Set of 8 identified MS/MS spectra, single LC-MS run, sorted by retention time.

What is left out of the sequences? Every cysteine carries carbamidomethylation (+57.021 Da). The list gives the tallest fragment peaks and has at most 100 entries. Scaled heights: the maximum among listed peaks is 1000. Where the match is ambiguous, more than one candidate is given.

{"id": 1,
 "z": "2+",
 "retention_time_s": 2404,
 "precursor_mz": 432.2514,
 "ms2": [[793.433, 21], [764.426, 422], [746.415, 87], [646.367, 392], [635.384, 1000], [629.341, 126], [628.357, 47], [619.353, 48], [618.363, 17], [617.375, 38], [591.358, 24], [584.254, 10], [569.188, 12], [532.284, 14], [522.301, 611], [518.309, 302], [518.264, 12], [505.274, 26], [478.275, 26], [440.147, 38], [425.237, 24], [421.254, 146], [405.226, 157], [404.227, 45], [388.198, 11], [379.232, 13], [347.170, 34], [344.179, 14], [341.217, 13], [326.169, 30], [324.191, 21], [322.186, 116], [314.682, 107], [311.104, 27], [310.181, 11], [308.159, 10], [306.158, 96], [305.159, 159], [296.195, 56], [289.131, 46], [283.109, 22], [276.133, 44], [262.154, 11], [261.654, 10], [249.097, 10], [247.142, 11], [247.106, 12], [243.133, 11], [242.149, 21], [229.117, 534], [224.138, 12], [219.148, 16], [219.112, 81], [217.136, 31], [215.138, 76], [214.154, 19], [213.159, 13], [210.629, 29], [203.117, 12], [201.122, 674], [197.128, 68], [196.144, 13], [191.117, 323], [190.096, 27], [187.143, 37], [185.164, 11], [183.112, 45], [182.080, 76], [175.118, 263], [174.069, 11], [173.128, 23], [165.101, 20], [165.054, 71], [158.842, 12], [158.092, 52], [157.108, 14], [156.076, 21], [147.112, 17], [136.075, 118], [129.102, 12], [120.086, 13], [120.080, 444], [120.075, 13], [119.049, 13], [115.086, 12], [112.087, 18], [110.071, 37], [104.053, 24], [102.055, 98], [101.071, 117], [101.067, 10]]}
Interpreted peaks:
175.118 → y(1)+ +R
322.186 → y(2)+ +F
421.254 → y(3)+ +V
522.301 → y(4)+ +T
261.654 → y(4)++
635.384 → y(5)+ +I
764.426 → y(6)+ +E
229.117 → b(2)+ +VE
157.108 → y(1)-H2O+
158.092 → y(1)-NH3+
305.159 → y(2)-NH3+
404.227 → y(3)-NH3+
505.274 → y(4)-NH3+
617.375 → y(5)-H2O+
618.363 → y(5)-NH3+
746.415 → y(6)-H2O+
324.191 → b(3)-H2O+
425.237 → b(4)-H2O+
201.122 → a(2)+
187.143 → int. IT-CO
197.128 → int. IT-H2O
215.138 → int. IT
219.148 → int. VF-CO
243.133 → int. EI
247.142 → int. VF
326.169 → int. EIT-H2O
344.179 → int. EIT
102.055 → imm E
112.087 → imm R-NH3
120.080 → imm F
Potential peptides:
* VEITVFR	very strong
Stretches of unproven order: none
Likely co-fragmented peptide: AFQLVMR, charge 2, m/z 432.74; its peaks: b(2)+ 219.112, y(2)+ 306.158, b(3)+ 347.170, y(3)+ 405.226, y(4)+ 518.309, y(5)+ 646.367, y(6)+ 793.433

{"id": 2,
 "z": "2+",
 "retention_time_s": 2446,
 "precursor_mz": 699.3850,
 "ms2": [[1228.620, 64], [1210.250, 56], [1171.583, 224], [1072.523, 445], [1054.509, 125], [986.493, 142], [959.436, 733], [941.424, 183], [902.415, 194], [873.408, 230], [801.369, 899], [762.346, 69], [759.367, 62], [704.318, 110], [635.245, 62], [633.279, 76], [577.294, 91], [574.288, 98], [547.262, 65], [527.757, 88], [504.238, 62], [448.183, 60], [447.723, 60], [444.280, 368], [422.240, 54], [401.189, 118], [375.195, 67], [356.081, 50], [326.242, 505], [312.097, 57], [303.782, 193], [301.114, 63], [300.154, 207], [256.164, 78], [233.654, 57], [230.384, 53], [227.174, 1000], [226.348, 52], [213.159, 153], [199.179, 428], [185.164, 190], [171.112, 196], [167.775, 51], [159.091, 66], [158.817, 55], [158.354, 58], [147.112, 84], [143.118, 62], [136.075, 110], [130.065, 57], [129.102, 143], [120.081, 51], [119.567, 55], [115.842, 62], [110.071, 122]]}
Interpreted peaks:
147.112 → y(1)+ +K
375.195 → y(5)+
504.238 → y(6)+ +E
633.279 → y(7)+ +E
704.318 → y(8)+ +A
801.369 → y(9)+ +P
401.189 → y(9)++
902.415 → y(10)+ +T
959.436 → y(11)+ +G
1072.523 → y(12)+ +L
1171.583 → y(13)+ +V
227.174 → b(2)+ +LL
326.242 → b(3)+ +V
129.102 → y(1)-H2O+
941.424 → y(11)-H2O+
1054.509 → y(12)-H2O+
527.757 → y(12)-H2O++
577.294 → y(13)-H2O++
199.179 → a(2)+
143.118 → int. LG-CO
171.112 → int. LG
185.164 → int. LV-CO
213.159 → int. LV
301.114 → int. EGGG
Potential peptides:
* LLVLGTPAEEGGGGK	very strong
Stretches of unproven order: none

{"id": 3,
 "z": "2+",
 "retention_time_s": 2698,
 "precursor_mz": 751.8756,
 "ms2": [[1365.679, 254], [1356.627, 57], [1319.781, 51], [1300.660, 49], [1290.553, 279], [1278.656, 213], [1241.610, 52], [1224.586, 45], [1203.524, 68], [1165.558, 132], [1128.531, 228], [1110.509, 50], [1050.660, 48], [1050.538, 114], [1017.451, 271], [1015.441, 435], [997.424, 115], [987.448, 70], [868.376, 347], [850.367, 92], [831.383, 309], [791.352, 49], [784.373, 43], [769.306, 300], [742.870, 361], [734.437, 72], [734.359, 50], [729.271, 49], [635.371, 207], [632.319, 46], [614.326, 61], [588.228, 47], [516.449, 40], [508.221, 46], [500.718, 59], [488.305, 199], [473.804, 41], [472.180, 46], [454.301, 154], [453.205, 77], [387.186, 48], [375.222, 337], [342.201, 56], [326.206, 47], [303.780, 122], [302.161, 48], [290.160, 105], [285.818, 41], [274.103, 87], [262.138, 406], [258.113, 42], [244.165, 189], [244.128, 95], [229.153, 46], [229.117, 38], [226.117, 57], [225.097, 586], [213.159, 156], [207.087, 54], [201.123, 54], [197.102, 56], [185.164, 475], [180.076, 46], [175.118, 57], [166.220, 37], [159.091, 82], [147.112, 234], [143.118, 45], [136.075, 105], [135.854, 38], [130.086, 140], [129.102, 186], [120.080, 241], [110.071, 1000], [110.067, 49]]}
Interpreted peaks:
147.112 → y(1)+ +K
262.138 → y(2)+ +D
375.222 → y(3)+ +L
488.305 → y(4)+ +I
635.371 → y(5)+ +F
734.437 → y(6)+ +V
1050.538 → y(9)+ +SND
1165.558 → y(10)+ +D
1278.656 → y(11)+ +L
1365.679 → y(12)+ +S
225.097 → b(2)+ +HS
453.205 → b(4)+ +LD
769.306 → b(7)+ +SND
868.376 → b(8)+ +V
1015.441 → b(9)+ +F
508.221 → b(9)++
1128.531 → b(10)+ +I
1241.610 → b(11)+ +L
1356.627 → b(12)+ +D
129.102 → y(1)-H2O+
130.086 → y(1)-NH3+
244.128 → y(2)-H2O+
207.087 → b(2)-H2O+
850.367 → b(8)-H2O+
997.424 → b(9)-H2O+
1110.509 → b(10)-H2O+
1224.586 → b(11)-NH3+
197.102 → a(2)+
987.448 → a(9)+
742.870 → precursor-H2O++
201.123 → int. SL
229.117 → int. LD
342.201 → int. ILD
110.071 → imm H
120.080 → imm F
Potential peptides:
* HSLDSNDVFILDK	very strong
Stretches of unproven order: S5-D7

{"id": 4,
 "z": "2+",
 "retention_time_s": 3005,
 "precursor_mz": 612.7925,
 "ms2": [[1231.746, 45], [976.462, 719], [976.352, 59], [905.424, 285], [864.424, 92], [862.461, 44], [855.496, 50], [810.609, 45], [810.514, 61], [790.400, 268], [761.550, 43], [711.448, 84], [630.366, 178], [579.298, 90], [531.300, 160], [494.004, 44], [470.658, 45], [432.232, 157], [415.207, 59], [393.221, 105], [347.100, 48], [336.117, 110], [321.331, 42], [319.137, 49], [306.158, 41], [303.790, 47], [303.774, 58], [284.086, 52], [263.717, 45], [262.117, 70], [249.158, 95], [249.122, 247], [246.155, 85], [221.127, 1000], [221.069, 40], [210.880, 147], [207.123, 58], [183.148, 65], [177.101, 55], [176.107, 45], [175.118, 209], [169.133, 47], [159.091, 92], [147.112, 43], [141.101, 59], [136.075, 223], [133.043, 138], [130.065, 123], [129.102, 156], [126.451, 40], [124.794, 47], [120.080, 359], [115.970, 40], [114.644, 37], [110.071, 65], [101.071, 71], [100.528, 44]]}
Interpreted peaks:
175.118 → y(1)+ +R
246.155 → y(2)+ +A
432.232 → y(3)+ +W
531.300 → y(4)+ +V
630.366 → y(5)+ +V
790.400 → y(6)+ +C
905.424 → y(7)+ +D
976.462 → y(8)+ +A
249.122 → b(2)+ +TF
415.207 → y(3)-NH3+
221.127 → a(2)+
347.100 → int. ADC
120.080 → imm F
133.043 → imm C(cam)
159.091 → imm W
Potential peptides:
* TFADCVVWAR	very strong
Stretches of unproven order: T1-F2

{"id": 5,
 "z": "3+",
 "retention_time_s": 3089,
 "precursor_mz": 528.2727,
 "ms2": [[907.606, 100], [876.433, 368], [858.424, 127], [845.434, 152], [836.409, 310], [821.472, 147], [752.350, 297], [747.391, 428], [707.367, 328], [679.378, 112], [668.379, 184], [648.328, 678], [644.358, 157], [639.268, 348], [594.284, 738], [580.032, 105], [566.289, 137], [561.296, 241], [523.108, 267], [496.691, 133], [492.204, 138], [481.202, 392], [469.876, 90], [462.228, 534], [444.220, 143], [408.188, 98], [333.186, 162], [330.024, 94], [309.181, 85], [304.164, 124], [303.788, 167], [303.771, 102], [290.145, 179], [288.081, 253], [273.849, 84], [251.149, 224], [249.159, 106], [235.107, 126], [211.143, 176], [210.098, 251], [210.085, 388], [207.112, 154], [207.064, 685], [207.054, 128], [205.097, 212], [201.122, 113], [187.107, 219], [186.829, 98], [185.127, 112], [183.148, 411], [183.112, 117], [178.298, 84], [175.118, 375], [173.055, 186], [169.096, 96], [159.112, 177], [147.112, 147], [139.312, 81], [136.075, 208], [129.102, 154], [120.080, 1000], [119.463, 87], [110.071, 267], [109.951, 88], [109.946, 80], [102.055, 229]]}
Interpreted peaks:
175.118 → y(1)+ +R
333.186 → y(3)+ +SA
462.228 → y(4)+ +E
561.296 → y(5)+ +V
648.328 → y(6)+ +S
747.391 → y(7)+ +V
876.433 → y(8)+ +E
251.149 → b(2)+ +HL
481.202 → b(4)+ +DD
594.284 → b(5)+ +L
707.367 → b(6)+ +I
836.409 → b(7)+ +E
444.220 → y(4)-H2O+
858.424 → y(8)-H2O+
566.289 → a(5)+
679.378 → a(6)+
102.055 → imm E
110.071 → imm H
Potential peptides:
* HLDDLIEVSVESAR	very strong
Stretches of unproven order: H1-L2, S12-A13

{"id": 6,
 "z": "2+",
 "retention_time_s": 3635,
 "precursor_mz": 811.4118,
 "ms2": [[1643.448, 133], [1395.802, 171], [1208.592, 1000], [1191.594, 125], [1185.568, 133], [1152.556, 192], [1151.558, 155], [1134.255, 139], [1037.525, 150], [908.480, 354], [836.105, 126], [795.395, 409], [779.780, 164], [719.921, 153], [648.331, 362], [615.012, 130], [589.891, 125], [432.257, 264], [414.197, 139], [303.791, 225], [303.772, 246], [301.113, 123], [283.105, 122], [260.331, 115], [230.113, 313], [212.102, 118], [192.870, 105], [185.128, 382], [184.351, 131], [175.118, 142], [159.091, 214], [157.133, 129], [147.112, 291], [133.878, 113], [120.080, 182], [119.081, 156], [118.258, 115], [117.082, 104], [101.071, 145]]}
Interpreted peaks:
147.112 → y(1)+ +K
432.257 → y(3)+ +WV
648.331 → y(5)+ +SE
795.395 → y(6)+ +F
908.480 → y(7)+ +I
1037.525 → y(8)+ +E
1151.558 → y(9)+ +N
1208.592 → y(10)+ +G
185.128 → b(2)+ +IA
157.133 → a(2)+
212.102 → int. TQ-H2O
230.113 → int. TQ
301.113 → int. GNE
414.197 → int. GNEI
101.071 → imm Q
120.080 → imm F
159.091 → imm W
1152.556 → y(9)+ M+1
Potential peptides:
* IATQGNEIFSEWVK	very strong
Stretches of unproven order: I1-A2, T3-Q4, S10-E11, W12-V13

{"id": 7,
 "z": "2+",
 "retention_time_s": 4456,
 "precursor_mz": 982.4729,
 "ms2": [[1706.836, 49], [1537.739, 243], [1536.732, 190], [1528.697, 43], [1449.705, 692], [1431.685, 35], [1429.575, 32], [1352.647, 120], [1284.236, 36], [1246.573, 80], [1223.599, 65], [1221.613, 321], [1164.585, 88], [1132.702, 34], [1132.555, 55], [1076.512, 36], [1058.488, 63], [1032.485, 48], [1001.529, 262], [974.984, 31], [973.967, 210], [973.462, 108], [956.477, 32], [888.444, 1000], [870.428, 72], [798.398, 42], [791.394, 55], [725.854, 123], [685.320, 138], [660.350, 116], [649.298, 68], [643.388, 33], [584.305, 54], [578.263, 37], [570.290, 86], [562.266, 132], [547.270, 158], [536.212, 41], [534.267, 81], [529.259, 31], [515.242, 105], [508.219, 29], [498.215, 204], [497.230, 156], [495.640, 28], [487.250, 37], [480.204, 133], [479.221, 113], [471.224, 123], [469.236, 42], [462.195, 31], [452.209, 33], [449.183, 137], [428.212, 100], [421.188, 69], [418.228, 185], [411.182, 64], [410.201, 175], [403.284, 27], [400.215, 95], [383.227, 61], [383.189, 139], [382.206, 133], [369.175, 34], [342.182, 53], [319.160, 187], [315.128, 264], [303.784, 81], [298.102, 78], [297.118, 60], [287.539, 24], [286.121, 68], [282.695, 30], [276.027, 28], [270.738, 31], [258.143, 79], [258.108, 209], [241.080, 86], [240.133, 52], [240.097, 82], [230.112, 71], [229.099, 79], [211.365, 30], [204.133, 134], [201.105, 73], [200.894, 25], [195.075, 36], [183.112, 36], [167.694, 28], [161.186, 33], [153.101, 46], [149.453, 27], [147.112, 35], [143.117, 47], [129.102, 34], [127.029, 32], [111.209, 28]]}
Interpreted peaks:
147.112 → y(1)+ +K
204.133 → y(2)+ +G
319.160 → y(3)+ +D
418.228 → y(4)+ +V
547.270 → y(5)+ +E
660.350 → y(6)+ +L
791.394 → y(7)+ +M
888.444 → y(8)+ +P
1001.529 → y(9)+ +L
1164.585 → y(10)+ +Y
1221.613 → y(11)+ +G
1352.647 → y(12)+ +M
1449.705 → y(13)+ +P
1536.732 → y(14)+ +S
1706.836 → y(16)+ +GL
258.108 → b(2)+ +QE
315.128 → b(3)+ +G
428.212 → b(4)+ +L
515.242 → b(5)+ +S
1076.512 → b(10)+
129.102 → y(1)-H2O+
400.215 → y(4)-H2O+
529.259 → y(5)-H2O+
870.428 → y(8)-H2O+
1431.685 → y(13)-H2O+
240.097 → b(2)-H2O+
241.080 → b(2)-NH3+
297.118 → b(3)-H2O+
298.102 → b(3)-NH3+
410.201 → b(4)-H2O+
411.182 → b(4)-NH3+
497.230 → b(5)-H2O+
498.215 → b(5)-NH3+
1058.488 → b(10)-H2O+
1528.697 → b(14)-H2O+
230.112 → a(2)+
487.250 → a(5)+
973.462 → precursor-H2O++
973.967 → precursor-NH3++
201.105 → int. PM-CO
229.099 → int. PM
240.133 → int. GLS-H2O
258.143 → int. GLS
286.121 → int. PMG
342.182 → int. LPM
449.183 → int. PMGY
471.224 → int. PMLE
562.266 → int. PMGYL
570.290 → int. PMLEV
685.320 → int. PMLEVD
1537.739 → y(14)+ M+1
Potential peptides:
* QEGLSPMGYLPMLEVDGK	very strong
Stretches of unproven order: Q1-E2

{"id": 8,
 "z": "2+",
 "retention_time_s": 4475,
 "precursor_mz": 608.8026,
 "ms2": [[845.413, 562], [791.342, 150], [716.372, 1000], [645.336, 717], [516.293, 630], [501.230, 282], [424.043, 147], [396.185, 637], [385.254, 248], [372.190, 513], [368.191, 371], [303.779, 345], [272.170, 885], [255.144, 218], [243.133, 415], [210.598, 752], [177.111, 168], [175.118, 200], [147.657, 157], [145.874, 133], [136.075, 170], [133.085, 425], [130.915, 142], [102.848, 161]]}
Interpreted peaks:
175.118 → y(1)+ +R
272.170 → y(2)+ +P
385.254 → y(3)+ +L
516.293 → y(4)+ +M
645.336 → y(5)+ +E
716.372 → y(6)+ +A
845.413 → y(7)+ +E
372.190 → b(3)+ +[-17.0265]-QFL
501.230 → b(4)+ +E
255.144 → y(2)-NH3+
243.133 → int. LE
Potential peptides:
* [-17.0265]-QFLEAEMLPR	very strong
Stretches of unproven order: Q1-L3

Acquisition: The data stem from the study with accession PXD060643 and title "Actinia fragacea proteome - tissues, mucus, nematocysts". Sample source (organism): Actinia fragacea. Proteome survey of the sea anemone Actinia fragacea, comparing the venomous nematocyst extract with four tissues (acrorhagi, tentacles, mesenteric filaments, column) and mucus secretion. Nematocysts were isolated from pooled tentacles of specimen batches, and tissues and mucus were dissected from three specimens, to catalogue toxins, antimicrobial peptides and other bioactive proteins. Protease used: trypsin. Acquisition details: instrument Q Exactive HF, fragmentation HCD.